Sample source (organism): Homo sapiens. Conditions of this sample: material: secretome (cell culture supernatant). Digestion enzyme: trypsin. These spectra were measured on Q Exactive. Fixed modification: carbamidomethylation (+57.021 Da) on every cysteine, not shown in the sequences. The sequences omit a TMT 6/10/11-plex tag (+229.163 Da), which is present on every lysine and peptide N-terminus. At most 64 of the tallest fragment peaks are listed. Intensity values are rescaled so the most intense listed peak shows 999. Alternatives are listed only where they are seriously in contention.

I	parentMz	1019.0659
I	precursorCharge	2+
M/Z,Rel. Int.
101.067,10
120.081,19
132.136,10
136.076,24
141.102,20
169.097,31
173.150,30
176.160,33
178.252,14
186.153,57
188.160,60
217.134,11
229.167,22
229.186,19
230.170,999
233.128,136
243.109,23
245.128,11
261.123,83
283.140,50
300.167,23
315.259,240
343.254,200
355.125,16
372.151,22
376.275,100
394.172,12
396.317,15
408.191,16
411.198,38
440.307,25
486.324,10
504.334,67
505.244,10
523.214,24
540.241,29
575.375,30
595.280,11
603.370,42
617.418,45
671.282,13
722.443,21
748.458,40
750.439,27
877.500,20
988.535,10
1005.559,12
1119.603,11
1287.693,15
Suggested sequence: IPYFPANQEMLQK
How sure: very strong, 99%
Calculated mass: 2036.1171 Da; Precursor error: +0.1 ppm; Share of listed intensity explained: 76%; Bond coverage: 11 of 12; Source protein: Adenylosuccinate synthetase isozyme 1 (ADSS1, Q8N142); Residues: 386-398; Precursor neutral mass: 2036.117 Da
Labelled peaks:
230.170  intact tag
315.259  a1
343.254  b1
376.275  y1
504.334  y2
283.140  int. PAN
617.418  y3
603.370  b3
748.458  y4
411.198  int. PANQ
575.375  a3
540.241  int. PANQE
750.439  b4
440.307  b2
136.076  imm Y
372.151  int. NQE
722.443  a4
877.500  y5
120.081  imm F
408.191  int. PYF
1287.693  y9
671.282  int. PANQEM
1005.559  y6
1119.603  y7
505.244  int. PYFP
988.535  y6-NH3
486.324  y2-H2O